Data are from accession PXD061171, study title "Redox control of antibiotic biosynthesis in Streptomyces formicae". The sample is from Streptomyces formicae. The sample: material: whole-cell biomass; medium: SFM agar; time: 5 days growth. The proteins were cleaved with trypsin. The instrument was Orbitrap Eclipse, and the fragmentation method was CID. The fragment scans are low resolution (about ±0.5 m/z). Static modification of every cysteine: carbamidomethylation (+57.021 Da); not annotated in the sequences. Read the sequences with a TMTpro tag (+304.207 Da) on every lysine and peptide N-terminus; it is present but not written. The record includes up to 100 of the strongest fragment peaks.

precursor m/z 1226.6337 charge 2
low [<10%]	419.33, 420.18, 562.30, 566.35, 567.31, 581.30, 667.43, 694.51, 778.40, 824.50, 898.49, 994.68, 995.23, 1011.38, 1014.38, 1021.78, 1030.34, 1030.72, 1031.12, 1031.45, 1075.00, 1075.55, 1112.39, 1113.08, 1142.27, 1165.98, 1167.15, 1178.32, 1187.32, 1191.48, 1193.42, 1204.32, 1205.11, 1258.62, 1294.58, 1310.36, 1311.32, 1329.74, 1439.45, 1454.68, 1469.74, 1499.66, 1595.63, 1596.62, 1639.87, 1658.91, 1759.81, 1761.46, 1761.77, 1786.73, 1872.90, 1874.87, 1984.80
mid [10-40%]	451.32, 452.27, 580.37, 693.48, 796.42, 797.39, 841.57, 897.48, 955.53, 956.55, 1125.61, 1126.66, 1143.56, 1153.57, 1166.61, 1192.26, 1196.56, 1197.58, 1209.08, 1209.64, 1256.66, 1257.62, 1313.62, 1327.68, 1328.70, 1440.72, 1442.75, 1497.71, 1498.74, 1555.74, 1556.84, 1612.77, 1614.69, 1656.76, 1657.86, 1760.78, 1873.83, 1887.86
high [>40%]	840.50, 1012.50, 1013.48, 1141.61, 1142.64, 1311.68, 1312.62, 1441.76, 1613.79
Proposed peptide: NFTETDLADWDFLEK (confident, 99%)
Modified residues: only the fixed ones
Formula: C100[13C]14H168N20[15N]4O35
Cleavages seen: 14 of 14
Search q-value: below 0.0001
Explained peaks: 419.33 = b1 | 451.32 = y1 | 452.27 = y1 iso1 | 562.30 = y2-18 | 566.35 = b2 | 580.37 = y2 | 581.30 = y2 iso1 | 667.43 = b3 | 693.48 = y3 | 694.51 = y3 iso1 | 796.42 = b4 | 797.39 = b4 iso1 | 840.50 = y4 | 841.57 = y4 iso1 | 897.48 = b5 | 898.49 = b5 iso1 | 955.53 = y5 | 956.55 = y5 iso1 | 1012.50 = b6 | 1013.48 = b6 iso1 | 1125.61 = b7 | 1141.61 = y6 | 1196.56 = b8 | 1256.66 = y7 | 1294.58 = b9-17 | 1311.68 = b9 | 1327.68 = y8 | 1440.72 = y9 | 1469.74 = a10 | 1497.71 = b10 | 1555.74 = y10 | 1595.63 = b11-17 | 1612.77 = b11 | 1639.87 = y11-17 | 1656.76 = y11 | 1759.81 = b12 | 1872.90 = b13